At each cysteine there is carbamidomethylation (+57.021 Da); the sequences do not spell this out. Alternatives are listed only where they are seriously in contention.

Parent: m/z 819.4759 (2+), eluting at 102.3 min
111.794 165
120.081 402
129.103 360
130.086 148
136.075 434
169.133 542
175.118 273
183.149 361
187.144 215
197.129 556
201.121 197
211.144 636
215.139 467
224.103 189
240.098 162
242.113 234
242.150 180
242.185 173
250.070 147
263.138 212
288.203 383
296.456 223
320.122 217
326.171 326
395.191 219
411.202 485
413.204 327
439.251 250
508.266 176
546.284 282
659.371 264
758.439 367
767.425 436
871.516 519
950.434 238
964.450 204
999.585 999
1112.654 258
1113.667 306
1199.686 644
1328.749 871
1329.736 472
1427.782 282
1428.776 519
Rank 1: LPVESIQIVLEELR (confident, 99%)
PTMs: none
Formula: C74H128N18O23
Calculated mass: 1636.9400 Da
Mass error: -1.7 ppm
Source protein: Vacuolar protein-sorting-associated protein 25 (VPS25, Q9BRG1)
Protein's organism: Homo sapiens
Order taken from the database: L1-P2
Peak identities:
m/z 169.13: internal PV-CO
m/z 175.12: y1
m/z 183.15: a2
m/z 197.13: internal PV
m/z 201.12: internal SI
m/z 211.14: b2
m/z 242.15: internal IQ
m/z 288.20: y2
m/z 326.17: internal PVE
m/z 413.20: internal PVES
m/z 439.25: b4
m/z 546.28: y4
m/z 659.37: y5
m/z 758.44: y6
m/z 767.43: b7
m/z 871.52: y7
m/z 999.59: y8
m/z 1112.65: y9
m/z 1199.69: y10
m/z 1328.75: y11

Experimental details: Biological source: Homo sapiens. Sample details: strain: VCaP; material: prostate cancer cell line. Peptides were generated by digestion with trypsin. Spectra from Q Exactive Plus, fragmentation method HCD.